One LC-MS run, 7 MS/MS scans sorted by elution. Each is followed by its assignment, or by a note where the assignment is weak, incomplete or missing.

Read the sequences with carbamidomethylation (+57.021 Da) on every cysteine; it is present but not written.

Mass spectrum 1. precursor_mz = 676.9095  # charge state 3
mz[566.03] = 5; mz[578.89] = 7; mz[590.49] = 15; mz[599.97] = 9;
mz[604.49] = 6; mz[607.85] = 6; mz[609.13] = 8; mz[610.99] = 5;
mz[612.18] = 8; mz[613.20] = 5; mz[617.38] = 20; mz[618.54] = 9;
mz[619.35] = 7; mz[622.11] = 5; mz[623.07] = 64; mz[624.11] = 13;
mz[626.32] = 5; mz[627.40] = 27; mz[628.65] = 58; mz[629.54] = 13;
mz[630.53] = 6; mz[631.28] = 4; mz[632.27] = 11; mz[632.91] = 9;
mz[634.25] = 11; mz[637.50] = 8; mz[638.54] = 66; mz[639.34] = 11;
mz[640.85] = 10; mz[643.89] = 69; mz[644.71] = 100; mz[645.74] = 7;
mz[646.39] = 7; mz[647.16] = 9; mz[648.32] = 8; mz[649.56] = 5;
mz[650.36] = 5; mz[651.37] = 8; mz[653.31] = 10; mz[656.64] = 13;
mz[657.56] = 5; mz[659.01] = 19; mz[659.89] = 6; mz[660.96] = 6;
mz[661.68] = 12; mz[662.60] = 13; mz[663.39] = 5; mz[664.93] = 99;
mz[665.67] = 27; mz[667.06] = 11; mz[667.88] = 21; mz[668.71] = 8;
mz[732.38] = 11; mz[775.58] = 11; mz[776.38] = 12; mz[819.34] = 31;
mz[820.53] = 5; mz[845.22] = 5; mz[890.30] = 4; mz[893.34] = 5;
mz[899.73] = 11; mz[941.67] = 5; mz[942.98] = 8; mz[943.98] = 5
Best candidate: GSSCSSSETS(ph)DDDSESRR
Estimated probability: 25%
Runners-up: GSSCSSSETSDDDSES(ph)RR [15%]; GSSCSSSET(ph)SDDDSESRR [15%]; GSSCSSS(ph)ETSDDDSESRR [10%]; anything else [35%]
Precursor neutral mass: 2027.707 Da
Fragment annotation (first sequence):
mz[566.03] = 5 <none>; mz[578.89] = 7 <none>; mz[590.49] = 15 <none>; mz[599.97] = 9 <none>;
mz[604.49] = 6 <none>; mz[607.85] = 6 <none>; mz[609.13] = 8 <none>; mz[610.99] = 5 <none>;
mz[612.18] = 8 <none>; mz[613.20] = 5 <none>; mz[617.38] = 20 <none>; mz[618.54] = 9 <none>;
mz[619.35] = 7 <none>; mz[622.11] = 5 <none>; mz[623.07] = 64 <none>; mz[624.11] = 13 <none>;
mz[626.32] = 5 <none>; mz[627.40] = 27 <none>; mz[628.65] = 58 <none>; mz[629.54] = 13 <none>;
mz[630.53] = 6 <none>; mz[631.28] = 4 <none>; mz[632.27] = 11 <none>; mz[632.91] = 9 <none>;
mz[634.25] = 11 <y5>; mz[637.50] = 8 <none>; mz[638.54] = 66 <none>; mz[639.34] = 11 <none>;
mz[640.85] = 10 <b12^2>; mz[643.89] = 69 <none>; mz[644.71] = 100 <precursor-H3PO4^3>; mz[645.74] = 7 <none>;
mz[646.39] = 7 <none>; mz[647.16] = 9 <none>; mz[648.32] = 8 <none>; mz[649.56] = 5 <none>;
mz[650.36] = 5 <none>; mz[651.37] = 8 <none>; mz[653.31] = 10 <b7>; mz[656.64] = 13 <none>;
mz[657.56] = 5 <none>; mz[659.01] = 19 <none>; mz[659.89] = 6 <none>; mz[660.96] = 6 <none>;
mz[661.68] = 12 <none>; mz[662.60] = 13 <none>; mz[663.39] = 5 <none>; mz[664.93] = 99 <none>;
mz[665.67] = 27 <none>; mz[667.06] = 11 <none>; mz[667.88] = 21 <none>; mz[668.71] = 8 <none>;
mz[732.38] = 11 <y12^2 or y6-NH3>; mz[775.58] = 11 <none>; mz[776.38] = 12 <none>; mz[819.34] = 31 <y14^2>;
mz[820.53] = 5 <none>; mz[845.22] = 5 <none>; mz[890.30] = 4 <none>; mz[893.34] = 5 <none>;
mz[899.73] = 11 <none>; mz[941.67] = 5 <none>; mz[942.98] = 8 <y16^2>; mz[943.98] = 5 <none>

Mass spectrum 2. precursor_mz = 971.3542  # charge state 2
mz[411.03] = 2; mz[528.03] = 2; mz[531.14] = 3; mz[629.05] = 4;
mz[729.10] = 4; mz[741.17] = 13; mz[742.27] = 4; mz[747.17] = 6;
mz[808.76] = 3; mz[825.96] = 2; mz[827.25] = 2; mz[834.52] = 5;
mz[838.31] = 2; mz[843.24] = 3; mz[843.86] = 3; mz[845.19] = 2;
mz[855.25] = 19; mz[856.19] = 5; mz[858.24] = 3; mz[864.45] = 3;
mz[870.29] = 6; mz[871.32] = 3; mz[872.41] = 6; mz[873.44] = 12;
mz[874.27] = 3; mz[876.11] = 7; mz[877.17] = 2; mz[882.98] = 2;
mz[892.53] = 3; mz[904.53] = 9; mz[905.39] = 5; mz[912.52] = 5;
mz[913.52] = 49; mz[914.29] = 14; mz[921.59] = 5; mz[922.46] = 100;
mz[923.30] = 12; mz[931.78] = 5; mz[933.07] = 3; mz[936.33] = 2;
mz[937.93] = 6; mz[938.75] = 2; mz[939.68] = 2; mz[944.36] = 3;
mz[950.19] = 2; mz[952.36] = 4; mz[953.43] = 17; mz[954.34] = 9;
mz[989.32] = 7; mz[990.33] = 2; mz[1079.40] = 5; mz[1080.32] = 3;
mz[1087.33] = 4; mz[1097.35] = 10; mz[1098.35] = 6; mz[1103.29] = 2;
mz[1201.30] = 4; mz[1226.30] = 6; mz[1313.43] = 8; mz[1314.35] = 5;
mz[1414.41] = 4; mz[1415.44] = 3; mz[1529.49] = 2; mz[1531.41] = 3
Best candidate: SAS(ph)SDTSEELNSQDS(ph)PK
Estimated probability: 75%
Runners-up: SASS(ph)DTSEELNSQDS(ph)PK [15%]; S(ph)ASSDTSEELNSQDS(ph)PK [5%]
From protein: Na(+)/H(+) exchange regulatory cofactor NHE-RF1 (Nherf1, P70441) | Precursor neutral mass: 1940.694 Da
Fragment annotation (first sequence):
mz[411.03] = 2 <y3>; mz[528.03] = 2 <b5>; mz[531.14] = 3 <b6-H3PO4>; mz[629.05] = 4 <b6>;
mz[729.10] = 4 <none>; mz[741.17] = 13 <y6>; mz[742.27] = 4 <y6 isotope>; mz[747.17] = 6 <b8-H3PO4>;
mz[808.76] = 3 <y14^2>; mz[825.96] = 2 <none>; mz[827.25] = 2 <b8-H2O>; mz[834.52] = 5 <none>;
mz[838.31] = 2 <y7-NH3>; mz[843.24] = 3 <y15-H3PO4^2>; mz[843.86] = 3 <none>; mz[845.19] = 2 <b8>;
mz[855.25] = 19 <y7>; mz[856.19] = 5 <y7 isotope>; mz[858.24] = 3 <none>; mz[864.45] = 3 <none>;
mz[870.29] = 6 <y8-H3PO4>; mz[871.32] = 3 <y8-H3PO4 isotope>; mz[872.41] = 6 <none>; mz[873.44] = 12 <none>;
mz[874.27] = 3 <none>; mz[876.11] = 7 <b9-H3PO4>; mz[877.17] = 2 <b9-H3PO4 isotope>; mz[882.98] = 2 <none>;
mz[892.53] = 3 <none>; mz[904.53] = 9 <none>; mz[905.39] = 5 <none>; mz[912.52] = 5 <none>;
mz[913.52] = 49 <none>; mz[914.29] = 14 <none>; mz[921.59] = 5 <none>; mz[922.46] = 100 <precursor-H3PO4^2>;
mz[923.30] = 12 <none>; mz[931.78] = 5 <none>; mz[933.07] = 3 <none>; mz[936.33] = 2 <none>;
mz[937.93] = 6 <none>; mz[938.75] = 2 <none>; mz[939.68] = 2 <none>; mz[944.36] = 3 <none>;
mz[950.19] = 2 <none>; mz[952.36] = 4 <none>; mz[953.43] = 17 <none>; mz[954.34] = 9 <none>;
mz[989.32] = 7 <b10-H3PO4>; mz[990.33] = 2 <b10-H3PO4 isotope>; mz[1079.40] = 5 <y9-H2O>; mz[1080.32] = 3 <none>;
mz[1087.33] = 4 <b10>; mz[1097.35] = 10 <y9>; mz[1098.35] = 6 <y9 isotope>; mz[1103.29] = 2 <b11-H3PO4>;
mz[1201.30] = 4 <b11>; mz[1226.30] = 6 <none>; mz[1313.43] = 8 <y11>; mz[1314.35] = 5 <y11 isotope>;
mz[1414.41] = 4 <y12>; mz[1415.44] = 3 <y12 isotope>; mz[1529.49] = 2 <y13>; mz[1531.41] = 3 <b14>

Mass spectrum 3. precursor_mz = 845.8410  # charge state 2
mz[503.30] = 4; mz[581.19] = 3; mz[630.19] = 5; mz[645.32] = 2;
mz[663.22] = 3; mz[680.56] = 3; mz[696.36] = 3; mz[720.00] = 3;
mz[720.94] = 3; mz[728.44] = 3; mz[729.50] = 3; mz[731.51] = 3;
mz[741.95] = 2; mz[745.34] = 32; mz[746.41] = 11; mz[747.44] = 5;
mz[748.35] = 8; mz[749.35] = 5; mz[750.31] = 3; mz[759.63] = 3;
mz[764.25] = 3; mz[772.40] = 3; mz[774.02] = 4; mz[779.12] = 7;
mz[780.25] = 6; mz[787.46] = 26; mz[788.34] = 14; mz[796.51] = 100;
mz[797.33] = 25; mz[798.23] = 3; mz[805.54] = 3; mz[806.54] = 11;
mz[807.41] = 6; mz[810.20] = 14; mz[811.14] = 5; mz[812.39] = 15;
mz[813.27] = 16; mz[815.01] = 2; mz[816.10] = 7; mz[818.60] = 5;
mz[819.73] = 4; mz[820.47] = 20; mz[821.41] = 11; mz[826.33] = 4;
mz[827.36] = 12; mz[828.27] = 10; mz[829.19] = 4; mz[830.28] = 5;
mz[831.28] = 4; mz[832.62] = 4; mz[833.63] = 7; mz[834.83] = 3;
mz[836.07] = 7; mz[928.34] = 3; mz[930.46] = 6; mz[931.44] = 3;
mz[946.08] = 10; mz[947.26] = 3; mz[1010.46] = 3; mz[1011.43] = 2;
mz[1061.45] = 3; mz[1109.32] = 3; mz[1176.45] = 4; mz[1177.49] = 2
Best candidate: S(ph)M(ox)SLDMGQPSQANTK
Estimated probability: 75%
Runners-up: SM(ox)S(ph)LDMGQPSQANTK [15%]
From protein: Neurofibromin (Nf1, Q04690) | Precursor neutral mass: 1689.667 Da
Fragment annotation (first sequence):
mz[503.30] = 4 <none>; mz[581.19] = 3 <none>; mz[630.19] = 5 <none>; mz[645.32] = 2 <none>;
mz[663.22] = 3 <b6-H3PO4>; mz[680.56] = 3 <none>; mz[696.36] = 3 <none>; mz[720.00] = 3 <none>;
mz[720.94] = 3 <none>; mz[728.44] = 3 <none>; mz[729.50] = 3 <none>; mz[731.51] = 3 <none>;
mz[741.95] = 2 <none>; mz[745.34] = 32 <y7>; mz[746.41] = 11 <y7 isotope>; mz[747.44] = 5 <none>;
mz[748.35] = 8 <none>; mz[749.35] = 5 <none>; mz[750.31] = 3 <none>; mz[759.63] = 3 <none>;
mz[764.25] = 3 <none>; mz[772.40] = 3 <none>; mz[774.02] = 4 <none>; mz[779.12] = 7 <none>;
mz[780.25] = 6 <none>; mz[787.46] = 26 <none>; mz[788.34] = 14 <none>; mz[796.51] = 100 <precursor-H3PO4^2>;
mz[797.33] = 25 <none>; mz[798.23] = 3 <none>; mz[805.54] = 3 <none>; mz[806.54] = 11 <none>;
mz[807.41] = 6 <none>; mz[810.20] = 14 <none>; mz[811.14] = 5 <none>; mz[812.39] = 15 <none>;
mz[813.27] = 16 <none>; mz[815.01] = 2 <none>; mz[816.10] = 7 <none>; mz[818.60] = 5 <none>;
mz[819.73] = 4 <none>; mz[820.47] = 20 <none>; mz[821.41] = 11 <none>; mz[826.33] = 4 <none>;
mz[827.36] = 12 <none>; mz[828.27] = 10 <none>; mz[829.19] = 4 <none>; mz[830.28] = 5 <none>;
mz[831.28] = 4 <none>; mz[832.62] = 4 <none>; mz[833.63] = 7 <none>; mz[834.83] = 3 <none>;
mz[836.07] = 7 <none>; mz[928.34] = 3 <b8-H2O>; mz[930.46] = 6 <y9>; mz[931.44] = 3 <y9 isotope>;
mz[946.08] = 10 <b8>; mz[947.26] = 3 <b8 isotope>; mz[1010.46] = 3 <none>; mz[1011.43] = 2 <none>;
mz[1061.45] = 3 <y10>; mz[1109.32] = 3 <none>; mz[1176.45] = 4 <y11>; mz[1177.49] = 2 <y11 isotope>

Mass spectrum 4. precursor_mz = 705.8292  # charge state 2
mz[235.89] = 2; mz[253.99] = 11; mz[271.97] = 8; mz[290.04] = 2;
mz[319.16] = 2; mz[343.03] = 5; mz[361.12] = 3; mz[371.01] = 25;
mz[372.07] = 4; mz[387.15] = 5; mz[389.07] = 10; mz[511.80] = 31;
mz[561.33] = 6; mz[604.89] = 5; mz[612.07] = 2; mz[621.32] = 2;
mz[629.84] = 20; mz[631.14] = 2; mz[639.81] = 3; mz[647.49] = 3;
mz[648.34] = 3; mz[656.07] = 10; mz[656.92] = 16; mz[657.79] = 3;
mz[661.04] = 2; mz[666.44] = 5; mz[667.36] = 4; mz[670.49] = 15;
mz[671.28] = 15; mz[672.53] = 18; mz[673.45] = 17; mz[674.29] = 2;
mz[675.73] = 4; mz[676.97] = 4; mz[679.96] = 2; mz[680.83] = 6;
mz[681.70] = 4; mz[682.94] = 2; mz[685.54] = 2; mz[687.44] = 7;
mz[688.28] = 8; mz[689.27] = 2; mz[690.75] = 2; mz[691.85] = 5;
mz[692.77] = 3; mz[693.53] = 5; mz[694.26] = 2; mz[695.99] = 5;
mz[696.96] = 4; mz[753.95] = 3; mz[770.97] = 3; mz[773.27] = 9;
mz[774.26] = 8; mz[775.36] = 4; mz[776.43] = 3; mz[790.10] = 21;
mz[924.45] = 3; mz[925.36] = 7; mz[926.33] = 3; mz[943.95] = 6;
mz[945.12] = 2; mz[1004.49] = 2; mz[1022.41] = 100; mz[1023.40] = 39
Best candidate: DSSVPGS(ph)PSSIVAK
Estimated probability: 40%
Runners-up: DSSVPGSPSS(ph)IVAK [25%]; DSSVPGSPS(ph)SIVAK [20%]
From protein: Dematin (Dmtn, Q9WV69) | Precursor neutral mass: 1409.644 Da
Fragment annotation (first sequence):
mz[235.89] = 2 <none>; mz[253.99] = 11 <none>; mz[271.97] = 8 <b3-H2O>; mz[290.04] = 2 <b3>;
mz[319.16] = 2 <none>; mz[343.03] = 5 <none>; mz[361.12] = 3 <a4>; mz[371.01] = 25 <b4-H2O>;
mz[372.07] = 4 <b4-H2O isotope>; mz[387.15] = 5 <none>; mz[389.07] = 10 <b4>; mz[511.80] = 31 <y10^2>;
mz[561.33] = 6 <none>; mz[604.89] = 5 <none>; mz[612.07] = 2 <b7-H3PO4>; mz[621.32] = 2 <none>;
mz[629.84] = 20 <none>; mz[631.14] = 2 <none>; mz[639.81] = 3 <none>; mz[647.49] = 3 <none>;
mz[648.34] = 3 <none>; mz[656.07] = 10 <none>; mz[656.92] = 16 <precursor-H3PO4^2>; mz[657.79] = 3 <none>;
mz[661.04] = 2 <none>; mz[666.44] = 5 <none>; mz[667.36] = 4 <none>; mz[670.49] = 15 <none>;
mz[671.28] = 15 <none>; mz[672.53] = 18 <none>; mz[673.45] = 17 <none>; mz[674.29] = 2 <none>;
mz[675.73] = 4 <none>; mz[676.97] = 4 <none>; mz[679.96] = 2 <none>; mz[680.83] = 6 <none>;
mz[681.70] = 4 <none>; mz[682.94] = 2 <none>; mz[685.54] = 2 <none>; mz[687.44] = 7 <none>;
mz[688.28] = 8 <none>; mz[689.27] = 2 <none>; mz[690.75] = 2 <none>; mz[691.85] = 5 <none>;
mz[692.77] = 3 <none>; mz[693.53] = 5 <none>; mz[694.26] = 2 <none>; mz[695.99] = 5 <none>;
mz[696.96] = 4 <none>; mz[753.95] = 3 <none>; mz[770.97] = 3 <none>; mz[773.27] = 9 <none>;
mz[774.26] = 8 <none>; mz[775.36] = 4 <none>; mz[776.43] = 3 <none>; mz[790.10] = 21 <none>;
mz[924.45] = 3 <y10-H3PO4>; mz[925.36] = 7 <y9>; mz[926.33] = 3 <y9 isotope>; mz[943.95] = 6 <none>;
mz[945.12] = 2 <none>; mz[1004.49] = 2 <y10-H2O>; mz[1022.41] = 100 <y10>; mz[1023.40] = 39 <y10 isotope>

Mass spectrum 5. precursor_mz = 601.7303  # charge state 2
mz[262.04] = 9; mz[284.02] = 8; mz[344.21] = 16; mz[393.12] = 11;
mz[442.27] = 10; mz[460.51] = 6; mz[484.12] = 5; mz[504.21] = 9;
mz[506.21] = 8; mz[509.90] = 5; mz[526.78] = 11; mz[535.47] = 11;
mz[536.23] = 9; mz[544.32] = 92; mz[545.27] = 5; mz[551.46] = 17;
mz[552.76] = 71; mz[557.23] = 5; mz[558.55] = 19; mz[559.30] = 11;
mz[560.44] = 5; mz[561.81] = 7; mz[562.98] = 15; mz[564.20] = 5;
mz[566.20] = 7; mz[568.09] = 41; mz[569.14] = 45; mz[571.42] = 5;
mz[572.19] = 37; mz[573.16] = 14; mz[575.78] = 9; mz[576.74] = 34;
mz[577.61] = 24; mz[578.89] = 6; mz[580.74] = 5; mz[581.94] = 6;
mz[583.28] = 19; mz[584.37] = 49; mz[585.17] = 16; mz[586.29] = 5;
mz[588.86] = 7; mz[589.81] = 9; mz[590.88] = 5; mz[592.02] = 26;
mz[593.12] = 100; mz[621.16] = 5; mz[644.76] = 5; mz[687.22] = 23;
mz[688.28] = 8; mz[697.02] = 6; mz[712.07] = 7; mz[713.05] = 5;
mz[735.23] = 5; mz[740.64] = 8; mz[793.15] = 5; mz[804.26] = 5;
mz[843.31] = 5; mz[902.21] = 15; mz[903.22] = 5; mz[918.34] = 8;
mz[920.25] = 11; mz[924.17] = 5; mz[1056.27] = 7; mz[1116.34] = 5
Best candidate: WNS(ph)NDLMDK
Estimated probability: 99%
Chemical formula: C47H72N13O20PS | Precursor error: -1.2 ppm | Share of listed intensity explained: 29% | From protein: Membrane-associated phosphatidylinositol transfer protein 2 (Pitpnm2, Q6ZPQ6) | Precursor neutral mass: 1201.446 Da | Order taken from the database: W1-N2
Fragment annotation:
mz[262.04] = 9 <y2>; mz[284.02] = 8 <b2-NH3>; mz[344.21] = 16 <none>; mz[393.12] = 11 <y3>;
mz[442.27] = 10 <none>; mz[460.51] = 6 <none>; mz[484.12] = 5 <b4-H3PO4>; mz[504.21] = 9 <none>;
mz[506.21] = 8 <y4>; mz[509.90] = 5 <none>; mz[526.78] = 11 <none>; mz[535.47] = 11 <none>;
mz[536.23] = 9 <none>; mz[544.32] = 92 <none>; mz[545.27] = 5 <none>; mz[551.46] = 17 <none>;
mz[552.76] = 71 <precursor-H3PO4^2>; mz[557.23] = 5 <none>; mz[558.55] = 19 <none>; mz[559.30] = 11 <none>;
mz[560.44] = 5 <none>; mz[561.81] = 7 <none>; mz[562.98] = 15 <none>; mz[564.20] = 5 <none>;
mz[566.20] = 7 <none>; mz[568.09] = 41 <none>; mz[569.14] = 45 <none>; mz[571.42] = 5 <none>;
mz[572.19] = 37 <none>; mz[573.16] = 14 <none>; mz[575.78] = 9 <none>; mz[576.74] = 34 <none>;
mz[577.61] = 24 <none>; mz[578.89] = 6 <none>; mz[580.74] = 5 <none>; mz[581.94] = 6 <none>;
mz[583.28] = 19 <none>; mz[584.37] = 49 <none>; mz[585.17] = 16 <none>; mz[586.29] = 5 <none>;
mz[588.86] = 7 <none>; mz[589.81] = 9 <none>; mz[590.88] = 5 <none>; mz[592.02] = 26 <none>;
mz[593.12] = 100 <precursor-H2O^2>; mz[621.16] = 5 <y5>; mz[644.76] = 5 <none>; mz[687.22] = 23 <none>;
mz[688.28] = 8 <none>; mz[697.02] = 6 <b5>; mz[712.07] = 7 <none>; mz[713.05] = 5 <none>;
mz[735.23] = 5 <y6>; mz[740.64] = 8 <none>; mz[793.15] = 5 <b6-NH3>; mz[804.26] = 5 <y7-H3PO4>;
mz[843.31] = 5 <b7-H3PO4>; mz[902.21] = 15 <y7>; mz[903.22] = 5 <y7 isotope>; mz[918.34] = 8 <y8-H3PO4>;
mz[920.25] = 11 <none>; mz[924.17] = 5 <b7-NH3>; mz[1056.27] = 7 <b8>; mz[1116.34] = 5 <none>

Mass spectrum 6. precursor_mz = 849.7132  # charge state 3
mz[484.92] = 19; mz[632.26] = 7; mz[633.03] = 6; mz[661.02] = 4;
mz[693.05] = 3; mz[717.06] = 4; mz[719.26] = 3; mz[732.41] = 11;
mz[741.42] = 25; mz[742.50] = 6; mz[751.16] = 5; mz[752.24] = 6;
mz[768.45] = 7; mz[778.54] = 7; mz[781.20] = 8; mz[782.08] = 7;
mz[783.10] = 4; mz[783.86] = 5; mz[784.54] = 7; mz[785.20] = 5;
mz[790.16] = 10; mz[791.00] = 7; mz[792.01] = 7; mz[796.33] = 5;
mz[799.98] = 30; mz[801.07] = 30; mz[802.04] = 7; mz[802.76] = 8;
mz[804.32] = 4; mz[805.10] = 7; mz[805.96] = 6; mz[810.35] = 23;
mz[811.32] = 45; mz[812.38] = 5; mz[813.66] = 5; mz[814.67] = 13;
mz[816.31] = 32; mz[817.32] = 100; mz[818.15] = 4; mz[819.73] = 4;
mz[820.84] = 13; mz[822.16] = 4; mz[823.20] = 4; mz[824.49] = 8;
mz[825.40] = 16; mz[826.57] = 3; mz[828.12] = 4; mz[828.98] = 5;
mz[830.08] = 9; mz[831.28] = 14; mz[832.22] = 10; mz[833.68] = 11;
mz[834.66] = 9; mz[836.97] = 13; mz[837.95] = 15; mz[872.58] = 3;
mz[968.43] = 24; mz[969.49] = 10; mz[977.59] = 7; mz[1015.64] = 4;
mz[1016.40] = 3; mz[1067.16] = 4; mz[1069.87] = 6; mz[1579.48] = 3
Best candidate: DDERSEVDGGS(ph)GPPTPGPTTTLGPK
Estimated probability: 85%
Runners-up: anything else [15%]
Chemical formula: C102H164N29O45P | Precursor error: +0.2 ppm | Share of listed intensity explained: 44% | Precursor neutral mass: 2546.118 Da | Order taken from the database: D2-E6, D8-S11, G12-T15, P16-G17, P18-K25
Fragment annotation:
mz[484.92] = 19 <y10^2>; mz[632.26] = 7 <none>; mz[633.03] = 6 <none>; mz[661.02] = 4 <y14^2>;
mz[693.05] = 3 <none>; mz[717.06] = 4 <none>; mz[719.26] = 3 <none>; mz[732.41] = 11 <b6>;
mz[741.42] = 25 <b15-H3PO4^2>; mz[742.50] = 6 <none>; mz[751.16] = 5 <none>; mz[752.24] = 6 <none>;
mz[768.45] = 7 <none>; mz[778.54] = 7 <none>; mz[781.20] = 8 <none>; mz[782.08] = 7 <none>;
mz[783.10] = 4 <none>; mz[783.86] = 5 <none>; mz[784.54] = 7 <none>; mz[785.20] = 5 <none>;
mz[790.16] = 10 <b16-H3PO4^2 or b15^2>; mz[791.00] = 7 <none>; mz[792.01] = 7 <none>; mz[796.33] = 5 <none>;
mz[799.98] = 30 <none>; mz[801.07] = 30 <none>; mz[802.04] = 7 <none>; mz[802.76] = 8 <none>;
mz[804.32] = 4 <none>; mz[805.10] = 7 <none>; mz[805.96] = 6 <none>; mz[810.35] = 23 <y18-H3PO4^2>;
mz[811.32] = 45 <y24^3>; mz[812.38] = 5 <none>; mz[813.66] = 5 <none>; mz[814.67] = 13 <y8>;
mz[816.31] = 32 <none>; mz[817.32] = 100 <precursor-H3PO4^3>; mz[818.15] = 4 <none>; mz[819.73] = 4 <none>;
mz[820.84] = 13 <none>; mz[822.16] = 4 <none>; mz[823.20] = 4 <none>; mz[824.49] = 8 <none>;
mz[825.40] = 16 <none>; mz[826.57] = 3 <none>; mz[828.12] = 4 <none>; mz[828.98] = 5 <none>;
mz[830.08] = 9 <b16-H2O^2>; mz[831.28] = 14 <b7>; mz[832.22] = 10 <none>; mz[833.68] = 11 <none>;
mz[834.66] = 9 <none>; mz[836.97] = 13 <none>; mz[837.95] = 15 <none>; mz[872.58] = 3 <none>;
mz[968.43] = 24 <y10>; mz[969.49] = 10 <y10 isotope>; mz[977.59] = 7 <none>; mz[1015.64] = 4 <none>;
mz[1016.40] = 3 <none>; mz[1067.16] = 4 <none>; mz[1069.87] = 6 <none>; mz[1579.48] = 3 <b15>

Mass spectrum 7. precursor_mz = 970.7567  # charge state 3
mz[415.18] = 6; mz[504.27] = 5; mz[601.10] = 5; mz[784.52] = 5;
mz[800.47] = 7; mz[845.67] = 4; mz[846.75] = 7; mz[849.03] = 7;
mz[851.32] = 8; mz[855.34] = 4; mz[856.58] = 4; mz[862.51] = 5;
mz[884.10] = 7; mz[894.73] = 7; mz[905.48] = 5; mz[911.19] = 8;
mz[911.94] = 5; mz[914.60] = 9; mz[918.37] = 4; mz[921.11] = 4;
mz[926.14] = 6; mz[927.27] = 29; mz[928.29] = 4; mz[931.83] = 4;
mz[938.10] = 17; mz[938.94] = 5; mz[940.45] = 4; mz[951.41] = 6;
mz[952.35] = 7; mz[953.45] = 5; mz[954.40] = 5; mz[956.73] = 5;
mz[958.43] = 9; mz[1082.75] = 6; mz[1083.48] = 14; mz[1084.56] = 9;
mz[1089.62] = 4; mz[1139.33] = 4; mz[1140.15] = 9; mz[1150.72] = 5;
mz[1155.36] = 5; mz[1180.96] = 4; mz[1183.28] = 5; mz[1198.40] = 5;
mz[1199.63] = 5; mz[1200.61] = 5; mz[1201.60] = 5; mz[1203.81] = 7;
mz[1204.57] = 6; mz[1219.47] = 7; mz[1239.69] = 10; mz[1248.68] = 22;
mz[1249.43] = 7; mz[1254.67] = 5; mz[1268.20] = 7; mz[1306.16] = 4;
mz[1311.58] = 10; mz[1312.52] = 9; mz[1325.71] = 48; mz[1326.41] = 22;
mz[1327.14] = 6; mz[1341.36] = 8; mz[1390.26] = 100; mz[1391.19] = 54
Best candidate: DGELPVEDDIDLS(ph)DVELDDLEKDEL
Estimated probability: 99%
Chemical formula: C119H189N26O56P | Precursor error: +0.1 ppm | Share of listed intensity explained: 52% | From protein: Protein disulfide-isomerase A6 (Pdia6, Q922R8) | Precursor neutral mass: 2909.248 Da | Order taken from the database: D1-L4, P5-V6, E7-D8, D9-I10, S13-E16, L17-E21
Fragment annotation:
mz[415.18] = 6 <b4>; mz[504.27] = 5 <y4>; mz[601.10] = 5 <none>; mz[784.52] = 5 <none>;
mz[800.47] = 7 <y13^2>; mz[845.67] = 4 <none>; mz[846.75] = 7 <none>; mz[849.03] = 7 <none>;
mz[851.32] = 8 <none>; mz[855.34] = 4 <b8>; mz[856.58] = 4 <none>; mz[862.51] = 5 <b16-H3PO4^2>;
mz[884.10] = 7 <none>; mz[894.73] = 7 <none>; mz[905.48] = 5 <none>; mz[911.19] = 8 <none>;
mz[911.94] = 5 <none>; mz[914.60] = 9 <y15^2>; mz[918.37] = 4 <none>; mz[921.11] = 4 <none>;
mz[926.14] = 6 <none>; mz[927.27] = 29 <none>; mz[928.29] = 4 <none>; mz[931.83] = 4 <none>;
mz[938.10] = 17 <precursor-H3PO4^3>; mz[938.94] = 5 <none>; mz[940.45] = 4 <none>; mz[951.41] = 6 <none>;
mz[952.35] = 7 <b9-H2O>; mz[953.45] = 5 <b9-H2O isotope>; mz[954.40] = 5 <none>; mz[956.73] = 5 <none>;
mz[958.43] = 9 <y8-H2O>; mz[1082.75] = 6 <none>; mz[1083.48] = 14 <b10>; mz[1084.56] = 9 <b10 isotope>;
mz[1089.62] = 4 <y9>; mz[1139.33] = 4 <none>; mz[1140.15] = 9 <none>; mz[1150.72] = 5 <y19^2>;
mz[1155.36] = 5 <none>; mz[1180.96] = 4 <none>; mz[1183.28] = 5 <none>; mz[1198.40] = 5 <b11>;
mz[1199.63] = 5 <none>; mz[1200.61] = 5 <none>; mz[1201.60] = 5 <y10-NH3>; mz[1203.81] = 7 <none>;
mz[1204.57] = 6 <none>; mz[1219.47] = 7 <none>; mz[1239.69] = 10 <y21-H2O^2>; mz[1248.68] = 22 <y21^2>;
mz[1249.43] = 7 <none>; mz[1254.67] = 5 <none>; mz[1268.20] = 7 <b22^2>; mz[1306.16] = 4 <none>;
mz[1311.58] = 10 <b12>; mz[1312.52] = 9 <b12 isotope>; mz[1325.71] = 48 <b23^2>; mz[1326.41] = 22 <none>;
mz[1327.14] = 6 <none>; mz[1341.36] = 8 <b24-H3PO4^2>; mz[1390.26] = 100 <b24^2>; mz[1391.19] = 54 <none>

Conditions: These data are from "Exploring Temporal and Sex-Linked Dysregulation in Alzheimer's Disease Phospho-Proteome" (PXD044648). The biological material was derived from Mus musculus. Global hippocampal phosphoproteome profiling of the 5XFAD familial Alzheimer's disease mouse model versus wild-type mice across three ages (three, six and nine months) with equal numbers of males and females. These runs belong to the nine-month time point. Conditions of this sample: material: hippocampus; time: 9 months of age; extract: TiO2-enriched phosphopeptides. Proteolysis was carried out with trypsin. For these measurements the instrument was LTQ Orbitrap Elite and fragmentation was done by CID. Low-resolution MS/MS; allow 0.5 m/z on fragment masses.